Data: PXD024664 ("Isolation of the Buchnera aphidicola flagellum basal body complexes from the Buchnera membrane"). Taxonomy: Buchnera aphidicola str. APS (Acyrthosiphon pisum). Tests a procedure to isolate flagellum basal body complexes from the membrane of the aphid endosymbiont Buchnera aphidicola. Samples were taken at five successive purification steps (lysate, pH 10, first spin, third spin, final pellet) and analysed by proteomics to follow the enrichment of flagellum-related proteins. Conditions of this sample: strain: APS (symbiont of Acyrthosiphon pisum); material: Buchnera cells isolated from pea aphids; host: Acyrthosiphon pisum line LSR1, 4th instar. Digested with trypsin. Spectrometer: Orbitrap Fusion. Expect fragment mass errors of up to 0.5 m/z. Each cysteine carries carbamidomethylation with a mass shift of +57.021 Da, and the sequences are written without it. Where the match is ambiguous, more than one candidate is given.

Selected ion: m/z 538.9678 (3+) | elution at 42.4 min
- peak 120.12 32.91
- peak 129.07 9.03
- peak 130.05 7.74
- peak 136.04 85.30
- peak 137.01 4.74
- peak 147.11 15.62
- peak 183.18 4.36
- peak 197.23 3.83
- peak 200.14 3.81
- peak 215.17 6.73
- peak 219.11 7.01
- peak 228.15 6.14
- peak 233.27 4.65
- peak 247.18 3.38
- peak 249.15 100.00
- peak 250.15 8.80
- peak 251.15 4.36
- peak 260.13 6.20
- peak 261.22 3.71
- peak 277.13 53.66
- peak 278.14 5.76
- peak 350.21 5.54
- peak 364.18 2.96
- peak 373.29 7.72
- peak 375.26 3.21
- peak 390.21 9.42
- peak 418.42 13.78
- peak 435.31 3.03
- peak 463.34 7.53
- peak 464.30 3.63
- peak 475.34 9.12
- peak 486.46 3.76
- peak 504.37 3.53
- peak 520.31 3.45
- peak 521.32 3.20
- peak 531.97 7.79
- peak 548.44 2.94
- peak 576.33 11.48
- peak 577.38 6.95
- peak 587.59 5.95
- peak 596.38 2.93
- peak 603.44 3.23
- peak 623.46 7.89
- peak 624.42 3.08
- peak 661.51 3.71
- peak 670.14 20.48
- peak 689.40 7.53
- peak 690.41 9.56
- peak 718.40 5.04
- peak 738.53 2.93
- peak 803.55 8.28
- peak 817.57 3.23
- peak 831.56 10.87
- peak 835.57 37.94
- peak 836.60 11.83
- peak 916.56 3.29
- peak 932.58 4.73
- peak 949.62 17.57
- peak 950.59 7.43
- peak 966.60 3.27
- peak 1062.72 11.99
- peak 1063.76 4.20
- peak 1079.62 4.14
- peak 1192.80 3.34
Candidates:
  YIFEINPDHILIK | 0.99
PTMs: none
Chemical formula: C78H119N17O20
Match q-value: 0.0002
Residues the ladder does not order: Y1-I2
Peak identities:
a(2)	249.15
Imm-Y	136.04
b(2)	277.13
y(7)	835.57
Imm-F	120.12
y(11)^2	670.14
y(8)	949.62
y(1)	147.11
y(7)^2	418.42
y(9)	1062.72
y(7) iso1	836.60
y(8)^2	475.34
y(1)-H2O	129.07
y(5)	623.46
y(9)^2	531.97
y(3)	373.29
y(8) iso1	950.59
y(2)	260.13
y(8)-NH3	932.58
y(9) iso1	1063.76
y(4)	486.46
y(7)-H2O	817.57
y(5) iso1	624.42
y(10)^2	596.38
y(6)	738.53